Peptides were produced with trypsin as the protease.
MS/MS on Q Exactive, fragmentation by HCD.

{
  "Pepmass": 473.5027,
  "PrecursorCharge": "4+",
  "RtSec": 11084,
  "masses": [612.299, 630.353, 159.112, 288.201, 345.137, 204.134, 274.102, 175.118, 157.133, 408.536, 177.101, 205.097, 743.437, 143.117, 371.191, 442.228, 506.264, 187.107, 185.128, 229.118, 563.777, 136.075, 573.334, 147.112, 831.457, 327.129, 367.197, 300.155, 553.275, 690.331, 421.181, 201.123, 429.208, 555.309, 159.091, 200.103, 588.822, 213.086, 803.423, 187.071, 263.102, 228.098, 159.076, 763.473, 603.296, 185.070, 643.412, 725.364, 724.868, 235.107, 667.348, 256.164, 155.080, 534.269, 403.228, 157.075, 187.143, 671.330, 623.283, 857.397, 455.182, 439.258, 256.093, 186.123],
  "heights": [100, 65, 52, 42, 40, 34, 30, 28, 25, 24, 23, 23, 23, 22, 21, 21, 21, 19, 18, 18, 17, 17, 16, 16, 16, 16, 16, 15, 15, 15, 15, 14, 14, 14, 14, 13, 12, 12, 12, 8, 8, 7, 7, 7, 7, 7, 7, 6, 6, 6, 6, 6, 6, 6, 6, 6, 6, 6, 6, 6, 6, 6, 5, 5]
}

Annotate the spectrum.
136.08 imm(Y); 147.11 y1; 159.09 imm(W); 186.12 y2-H2O; 187.11 y2-NH3; 201.12 a2; 204.13 y2; 229.12 b2; 256.16 int ALA; 300.16 b3; 367.20 y3; 371.19 int DALA; 408.54 y10+++; 421.18 int PDAH; 506.26 y8++; 534.27 int PDAHL; 553.28 y4; 555.31 b6; 563.78 y9++; 603.30 y10-H2O++; 612.30 y10++; 690.33 y5; 803.42 y6

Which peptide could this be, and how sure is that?
LDALAALPDAHLHWYGK [99%]

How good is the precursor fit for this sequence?
m/z (calc) = 473.5020; error = +1.5 ppm.

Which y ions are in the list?
y1, y2, y3, y4, y5, y6, y8, y9 and y10.

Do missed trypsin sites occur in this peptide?
The peptide contains none.